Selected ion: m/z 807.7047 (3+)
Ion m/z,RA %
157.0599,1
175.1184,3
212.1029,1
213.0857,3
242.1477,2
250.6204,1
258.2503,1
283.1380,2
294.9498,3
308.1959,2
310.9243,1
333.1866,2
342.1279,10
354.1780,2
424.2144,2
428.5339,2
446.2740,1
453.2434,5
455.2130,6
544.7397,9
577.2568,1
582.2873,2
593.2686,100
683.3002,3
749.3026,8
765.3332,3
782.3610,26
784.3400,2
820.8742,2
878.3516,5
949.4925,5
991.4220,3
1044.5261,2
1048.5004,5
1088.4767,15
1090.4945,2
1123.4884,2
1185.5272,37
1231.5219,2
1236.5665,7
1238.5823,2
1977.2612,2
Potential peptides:
* AEEPNAAVPDEIPPLEGDEDASR	0.99
Formula: C101H157N27O42 | Precursor error: -2.3 ppm | Bonds covered: 11 of 22 | Protein match: Heat shock protein HSP 90-beta (HSP90AB1, P08238) | Measured neutral mass: 2420.092 Da
Peak annotations:
| m/z | ion |
|---|---|
| 175.1184 | y1 |
| 212.1029 | int PN |
| 213.0857 | int PD |
| 242.1477 | int AAV |
| 283.1380 | int PNA |
| 308.1959 | int IPP |
| 333.1866 | y3 |
| 342.1279 | int PDE |
| 354.1780 | int PNAA |
| 453.2434 | int PNAAV |
| 455.2130 | int PDEI |
| 544.7397 | y10^2 |
| 577.2568 | y5 |
| 593.2686 | y11^2 |
| 683.3002 | b7 |
| 749.3026 | y7 |
| 765.3332 | b8-NH3 |
| 782.3610 | b8 |
| 878.3516 | y8 |
| 991.4220 | y9 |
| 1088.4767 | y10 |
| 1123.4884 | b11 |
| 1185.5272 | y11 |
| 1236.5665 | b12 |

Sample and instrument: Sample from Homo sapiens. The peptide ions were fragmented by HCD.